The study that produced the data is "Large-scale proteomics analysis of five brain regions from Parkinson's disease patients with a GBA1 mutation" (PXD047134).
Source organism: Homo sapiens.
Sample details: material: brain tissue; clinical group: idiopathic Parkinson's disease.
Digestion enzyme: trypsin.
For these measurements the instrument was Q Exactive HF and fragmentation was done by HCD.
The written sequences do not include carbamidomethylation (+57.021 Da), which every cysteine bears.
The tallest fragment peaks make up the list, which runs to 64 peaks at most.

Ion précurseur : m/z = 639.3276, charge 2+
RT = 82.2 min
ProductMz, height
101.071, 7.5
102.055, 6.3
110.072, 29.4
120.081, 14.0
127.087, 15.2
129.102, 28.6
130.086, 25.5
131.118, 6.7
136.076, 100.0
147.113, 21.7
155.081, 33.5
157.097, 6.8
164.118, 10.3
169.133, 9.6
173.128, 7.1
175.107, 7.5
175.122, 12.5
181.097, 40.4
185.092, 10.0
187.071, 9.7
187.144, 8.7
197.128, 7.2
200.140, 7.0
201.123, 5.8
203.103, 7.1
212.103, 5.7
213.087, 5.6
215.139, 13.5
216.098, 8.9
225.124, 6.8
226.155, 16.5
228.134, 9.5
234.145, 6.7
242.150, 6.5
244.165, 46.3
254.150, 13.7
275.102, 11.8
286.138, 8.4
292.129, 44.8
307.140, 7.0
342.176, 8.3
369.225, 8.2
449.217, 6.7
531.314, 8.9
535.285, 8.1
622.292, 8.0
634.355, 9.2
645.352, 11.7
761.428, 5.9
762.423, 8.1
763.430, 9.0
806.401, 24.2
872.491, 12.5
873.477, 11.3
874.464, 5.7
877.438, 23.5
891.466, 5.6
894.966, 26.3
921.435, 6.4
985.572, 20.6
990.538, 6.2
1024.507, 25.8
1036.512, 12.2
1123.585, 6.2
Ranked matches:
1. GPVFAGDVSSSVR (confidence 0.99)
Modified residues: none
Elemental formula: C55H88N16O19
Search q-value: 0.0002
From protein: Adhesion G protein-coupled receptor L2 (ADGRL2, O95490)
Location: 552-564
Organism: Homo sapiens
Observed mass: 1276.641 Da
Assigned peaks: y1 (175.122) | y5 (535.285) | y6 (634.355) | y8 (806.401) | y9 (877.438) | y10 (1024.507) | y11 (1123.585) | b2 (155.081) | b3 (254.150) | a2 (127.087) | a3 (226.155) | imm. F (120.081)